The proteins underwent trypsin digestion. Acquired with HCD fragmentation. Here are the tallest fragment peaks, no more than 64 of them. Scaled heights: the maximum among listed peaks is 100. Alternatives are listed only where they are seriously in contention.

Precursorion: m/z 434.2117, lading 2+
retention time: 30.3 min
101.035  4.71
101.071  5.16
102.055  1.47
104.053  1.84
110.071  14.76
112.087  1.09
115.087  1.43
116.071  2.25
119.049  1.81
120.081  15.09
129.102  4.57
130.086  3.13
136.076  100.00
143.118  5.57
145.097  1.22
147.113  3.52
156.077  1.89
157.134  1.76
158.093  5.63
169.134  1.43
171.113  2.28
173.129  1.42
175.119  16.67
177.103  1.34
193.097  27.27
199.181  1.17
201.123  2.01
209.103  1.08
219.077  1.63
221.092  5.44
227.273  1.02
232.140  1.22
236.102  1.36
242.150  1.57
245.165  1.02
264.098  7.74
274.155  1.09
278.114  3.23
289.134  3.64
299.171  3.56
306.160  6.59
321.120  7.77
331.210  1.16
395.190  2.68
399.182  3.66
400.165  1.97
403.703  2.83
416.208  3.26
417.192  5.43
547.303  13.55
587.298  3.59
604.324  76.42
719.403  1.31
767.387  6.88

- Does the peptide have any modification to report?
  Yes, modified as follows: carbamylation on the N-terminus.

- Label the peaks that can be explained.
  101.035 = b1 | 101.071 = imm Q | 104.053 = imm M | 112.087 = imm R-NH3 | 136.076 = imm Y | 143.118 = int. GL-CO | 158.093 = y1-NH3 | 171.113 = int. GL | 175.119 = y1 | 193.097 = int. YG-CO | 221.092 = int. YG | 236.102 = a2 | 242.150 = int. LQ | 264.098 = b2 | 274.155 = y4^2 | 289.134 = y2-NH3 | 299.171 = int. GLQ | 306.160 = y2 | 321.120 = b3 | 416.208 = y3-H2O | 417.192 = y3-NH3 | 547.303 = y4 | 587.298 = y5-NH3 | 604.324 = y5 | 767.387 = y6

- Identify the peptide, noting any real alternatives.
  [+43.0058]-GYGLQMR (probable, 85%)

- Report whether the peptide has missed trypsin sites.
  No.